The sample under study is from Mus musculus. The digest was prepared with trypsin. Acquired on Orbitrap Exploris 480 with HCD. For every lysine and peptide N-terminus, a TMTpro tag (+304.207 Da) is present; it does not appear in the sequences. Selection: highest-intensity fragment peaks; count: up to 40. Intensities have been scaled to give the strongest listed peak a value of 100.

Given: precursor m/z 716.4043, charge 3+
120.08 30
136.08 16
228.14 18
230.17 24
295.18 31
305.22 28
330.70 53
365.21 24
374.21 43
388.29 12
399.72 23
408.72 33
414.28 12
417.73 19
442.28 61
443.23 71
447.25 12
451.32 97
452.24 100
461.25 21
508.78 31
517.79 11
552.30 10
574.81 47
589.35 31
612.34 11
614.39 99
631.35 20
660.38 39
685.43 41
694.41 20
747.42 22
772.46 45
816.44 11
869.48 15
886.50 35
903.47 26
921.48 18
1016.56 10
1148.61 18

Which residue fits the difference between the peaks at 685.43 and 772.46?
gap=87.03; residue=serine (S); residue mass=87.03

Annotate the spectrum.
y1 +K (451.32), y2 +Y (614.39), y3 +A (685.43), y4 +S (772.46), y5 +N (886.50), b1 +H (442.28), b2 +F (589.35), b2²⁺ (295.18), b3 +A (660.38), b3²⁺ (330.70), b4 +S (747.42), b4²⁺ (374.21), b5²⁺ +S (417.73), b6 +S (921.48), b6²⁺ (461.25), b7²⁺ +L (517.79), b8 +N (1148.61), b8²⁺ (574.81), b9²⁺ +L (631.35), y5-NH3 (869.48), b4-H2O²⁺ (365.21), b5-H2O (816.44), b5-H2O²⁺ (408.72), b6-H2O (903.47), b6-H2O²⁺ (452.24), b7-H2O (1016.56), b7-H2O²⁺ (508.78), a1 (414.28), internal LN (228.14), F immonium (120.08), Y immonium (136.08), intact tag (305.22)

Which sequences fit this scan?
HFASSSLNLNSAYK
Confidence: 99%

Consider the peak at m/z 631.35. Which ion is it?
Ion: b9²⁺. m/z: 631.35. Corresponds to the first 9 residues (HFASSSLNL), charge 2+.

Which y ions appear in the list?
y1, y2, y3, y4 and y5.

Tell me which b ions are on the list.
b1, b2, b3, b4, b5, b6, b7, b8 and b9.

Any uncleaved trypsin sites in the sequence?
The peptide contains none.